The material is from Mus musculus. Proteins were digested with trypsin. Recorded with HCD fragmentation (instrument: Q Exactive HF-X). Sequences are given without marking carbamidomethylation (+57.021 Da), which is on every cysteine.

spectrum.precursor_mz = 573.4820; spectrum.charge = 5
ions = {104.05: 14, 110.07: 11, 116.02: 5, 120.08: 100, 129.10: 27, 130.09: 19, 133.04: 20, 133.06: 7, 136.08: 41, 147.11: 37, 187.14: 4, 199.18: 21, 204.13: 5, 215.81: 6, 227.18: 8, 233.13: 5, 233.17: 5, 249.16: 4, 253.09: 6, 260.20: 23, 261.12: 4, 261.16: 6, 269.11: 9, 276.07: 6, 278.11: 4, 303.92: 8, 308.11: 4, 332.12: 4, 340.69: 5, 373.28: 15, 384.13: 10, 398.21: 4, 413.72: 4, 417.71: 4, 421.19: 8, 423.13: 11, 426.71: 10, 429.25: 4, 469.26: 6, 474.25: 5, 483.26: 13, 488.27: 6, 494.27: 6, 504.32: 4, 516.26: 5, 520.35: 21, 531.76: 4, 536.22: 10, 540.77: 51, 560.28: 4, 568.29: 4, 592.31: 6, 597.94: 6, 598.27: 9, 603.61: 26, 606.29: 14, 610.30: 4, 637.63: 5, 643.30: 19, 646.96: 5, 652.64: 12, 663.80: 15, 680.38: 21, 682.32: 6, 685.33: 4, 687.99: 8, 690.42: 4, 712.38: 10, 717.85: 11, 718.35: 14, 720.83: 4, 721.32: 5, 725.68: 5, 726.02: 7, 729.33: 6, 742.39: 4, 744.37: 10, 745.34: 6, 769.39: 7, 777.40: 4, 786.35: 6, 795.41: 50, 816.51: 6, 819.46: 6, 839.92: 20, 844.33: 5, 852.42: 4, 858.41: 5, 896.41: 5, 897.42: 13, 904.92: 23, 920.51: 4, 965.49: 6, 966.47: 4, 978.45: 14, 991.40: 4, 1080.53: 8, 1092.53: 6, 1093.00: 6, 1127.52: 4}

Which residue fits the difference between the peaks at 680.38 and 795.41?
The match is aspartate (D): gap 115.03, residue mass 115.03.

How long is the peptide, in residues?
23 residues in total.

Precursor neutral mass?
2862.374 Da = 5 × (m/z − 1.00728).

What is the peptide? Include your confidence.
VKEHQETLDMDNPRDFIDCFLIK
Estimated probability: 99%

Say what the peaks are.
120.08 (immonium F), 540.77 (b9++), 795.41 (y6), 147.11 (y1), 129.10 (y1-H2O), 603.61 (b15+++), 260.20 (y2), 904.92 (b15++), 680.38 (y5), 199.18 (internal LI-CO), 520.35 (y4), 133.04 (immonium C(cam)), 130.09 (y1-NH3), 373.28 (y3), 663.80 (b11++), 104.05 (immonium M), 606.29 (b10++), 978.45 (b16++), 483.26 (b8++), 652.64 (b16+++), 423.13 (internal DCF), 110.07 (immonium H), 712.38 (y11++), 536.22 (internal FIDC), 744.37 (internal PRDFID), 426.71 (b7++), 227.18 (internal LI), 421.19 (internal CFL), 1080.53 (b9), 769.39 (y12++), 276.07 (internal DC), 494.27 (b4), 261.16 (internal FI), 896.41 (b15-NH3++), 233.17 (internal FI-CO), 474.25 (b8-H2O++), 340.69 (y5++), 516.26 (internal PRDF), 721.32 (b12++ isotope), 720.83 (b12++), 398.21 (y6++), 777.40 (y6-H2O), 852.42 (b7), 308.11 (internal CF), 187.14 (y3++), 531.76 (b9-H2O++), 417.71 (b7-H2O++)